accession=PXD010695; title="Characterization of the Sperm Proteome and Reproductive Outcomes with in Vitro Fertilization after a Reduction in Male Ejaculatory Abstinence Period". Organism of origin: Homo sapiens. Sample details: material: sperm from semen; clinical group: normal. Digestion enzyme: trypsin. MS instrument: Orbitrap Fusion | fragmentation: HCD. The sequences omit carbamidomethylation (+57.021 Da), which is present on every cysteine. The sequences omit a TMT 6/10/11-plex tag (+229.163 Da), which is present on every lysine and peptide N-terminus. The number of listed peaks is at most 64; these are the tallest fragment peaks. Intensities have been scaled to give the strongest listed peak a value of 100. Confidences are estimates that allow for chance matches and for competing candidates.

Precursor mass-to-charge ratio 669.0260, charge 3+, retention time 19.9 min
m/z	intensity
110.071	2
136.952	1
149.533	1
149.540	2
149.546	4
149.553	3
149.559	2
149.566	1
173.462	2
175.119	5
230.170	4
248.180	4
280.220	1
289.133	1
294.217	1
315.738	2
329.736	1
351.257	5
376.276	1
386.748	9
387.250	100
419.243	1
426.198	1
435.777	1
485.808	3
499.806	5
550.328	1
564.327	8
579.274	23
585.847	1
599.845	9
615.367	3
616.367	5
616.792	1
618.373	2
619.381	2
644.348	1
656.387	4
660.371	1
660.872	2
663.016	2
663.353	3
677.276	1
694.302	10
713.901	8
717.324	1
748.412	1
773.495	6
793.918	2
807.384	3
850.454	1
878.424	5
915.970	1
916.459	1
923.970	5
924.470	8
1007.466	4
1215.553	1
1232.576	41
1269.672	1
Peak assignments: 175.119 [y1]; 230.170 [tag ion]; 289.133 [y2-NH3]; 294.217 [b1^2]; 329.736 [b2^2]; 387.250 [b3^2]; 419.243 [y3]; 426.198 [PQEA internal]; 435.777 [b4^2]; 499.806 [b5^2]; 564.327 [b6^2]; 579.274 [y4]; 599.845 [b7^2]; 616.792 [y10^2]; 656.387 [b8^2]; 663.016 [precursor-H2O^3]; 663.353 [precursor-NH3^3]; 677.276 [y5-NH3]; 694.302 [y5]; 713.901 [b9^2]; 773.495 [b3]; 793.918 [b10^2]; 807.384 [y6]; 850.454 [b11^2]; 878.424 [y7]; 915.970 [b12^2]; 1007.466 [y8]; 1215.553 [y10-NH3]; 1232.576 [y10]
Matches:
* KADPQEAIN[Deamidated]CLMR: 99%
Chemical formula: C79[13C]8H147N21[15N]2O26S2; Monoisotopic mass: 2004.0538 Da; Share of listed intensity explained: 76%; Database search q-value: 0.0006; Species: Homo sapiens